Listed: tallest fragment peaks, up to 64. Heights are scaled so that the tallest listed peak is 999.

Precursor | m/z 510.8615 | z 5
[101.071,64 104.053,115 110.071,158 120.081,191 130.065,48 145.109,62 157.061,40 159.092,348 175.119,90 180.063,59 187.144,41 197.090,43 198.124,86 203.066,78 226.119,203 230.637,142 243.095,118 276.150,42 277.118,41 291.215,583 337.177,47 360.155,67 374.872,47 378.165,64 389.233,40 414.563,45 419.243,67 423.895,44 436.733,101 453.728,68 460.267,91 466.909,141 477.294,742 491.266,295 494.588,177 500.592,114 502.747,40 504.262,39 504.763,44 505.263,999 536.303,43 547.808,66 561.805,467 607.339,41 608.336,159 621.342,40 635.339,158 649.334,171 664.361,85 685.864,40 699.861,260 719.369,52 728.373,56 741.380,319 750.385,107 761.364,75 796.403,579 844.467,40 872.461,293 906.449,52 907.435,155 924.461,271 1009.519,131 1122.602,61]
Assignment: [+144.1021]-LREEAEHLFETLSDQMWK[+144.1021] (almost certain)
Precursor mass error: -4.6 ppm; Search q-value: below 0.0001; Organism: Mus musculus; Precursor neutral mass: 2549.271 Da
Peak labels:
[101.071,64(imm(Q)) 104.053,115(imm(M)) 110.071,158(imm(H)) 120.081,191(imm(F)) 130.065,48(unassigned) 145.109,62(cleaved tag) 157.061,40(unassigned) 159.092,348(imm(W)) 175.119,90(unassigned) 180.063,59(unassigned) 187.144,41(unassigned) 197.090,43(unassigned) 198.124,86(unassigned) 203.066,78(int(SD)) 226.119,203(unassigned) 230.637,142(y2-NH3(2+)) 243.095,118(unassigned) 276.150,42(unassigned) 277.118,41(int(FE)) 291.215,583(y1) 337.177,47(b7(3+)) 360.155,67(int(FET-H2O)) 374.872,47(b8(3+)) 378.165,64(int(FET)) 389.233,40(unassigned) 414.563,45(unassigned) 419.243,67(unassigned) 423.895,44(b9(3+)) 436.733,101(b6(2+)) 453.728,68(unassigned) 460.267,91(y2-NH3) 466.909,141(b10(3+)) 477.294,742(y2) 491.266,295(unassigned) 494.588,177(unassigned) 500.592,114(b11(3+)) 502.747,40(unassigned) 504.262,39(unassigned) 504.763,44(unassigned) 505.263,999(b7(2+)) 536.303,43(unassigned) 547.808,66(unassigned) 561.805,467(b8(2+)) 607.339,41(unassigned) 608.336,159(y3) 621.342,40(unassigned) 635.339,158(b9(2+)) 649.334,171(unassigned) 664.361,85(unassigned) 685.864,40(unassigned) 699.861,260(b10(2+)) 719.369,52(y4-NH3) 728.373,56(unassigned) 741.380,319(b11-H2O(2+)) 750.385,107(b11(2+)) 761.364,75(unassigned) 796.403,579(unassigned) 844.467,40(a6) 872.461,293(b6) 906.449,52(unassigned) 907.435,155(unassigned) 924.461,271(unassigned) 1009.519,131(b7) 1122.602,61(b8)]

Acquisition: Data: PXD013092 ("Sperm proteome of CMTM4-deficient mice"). The material is from Mus musculus. Conditions of this sample: material: sperm; itraq mix: Cmtm4 knockout and wild type. Protein cleavage by trypsin. Spectrometer: Q Exactive.